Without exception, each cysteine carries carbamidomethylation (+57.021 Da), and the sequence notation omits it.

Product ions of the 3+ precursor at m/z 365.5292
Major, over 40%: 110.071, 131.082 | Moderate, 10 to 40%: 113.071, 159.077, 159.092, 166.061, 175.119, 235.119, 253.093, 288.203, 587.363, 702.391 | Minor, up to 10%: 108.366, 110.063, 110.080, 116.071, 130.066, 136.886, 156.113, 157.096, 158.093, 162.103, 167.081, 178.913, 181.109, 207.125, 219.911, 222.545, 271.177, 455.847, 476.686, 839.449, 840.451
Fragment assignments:
H immonium 110.07
a2 131.08
y5 702.39
y1 175.12
int PH 235.12
b2 159.08
W immonium 159.09
y4 587.36
y2 288.20
int HD 253.09
int PH-CO 207.13
y2-NH3 271.18
y1-NH3 158.09
y6 839.45
Possible identities: {"ASPHDLWLR": "99%"}
Chemical formula: C50H75N15O13 | Cleavages seen: 6 of 8 | Source protein: Shikimate kinase (aroL, Q0K668) | Residues: 133-141 | Precursor neutral mass: 1093.566 Da

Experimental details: Sample source (organism): Cupriavidus necator H16. Promoter pull-down assays with crude protein extracts of a Ralstonia eutropha (Cupriavidus necator) H16-derived PHA copolymer-producing strain were used to find putative transcriptional regulators of the phasin gene phaP1 and the depolymerase genes phaZ3 and phaZ5. Extracts came from the growth phase (24 h, basal PHA) and the PHA-accumulation phase (72 h) on canola oil. Peptides were generated by digestion with trypsin. The mass spectrometer was Q Exactive HF. Peaks come from MaxQuant's processed lists, in which most multiply charged fragments are given as 1+.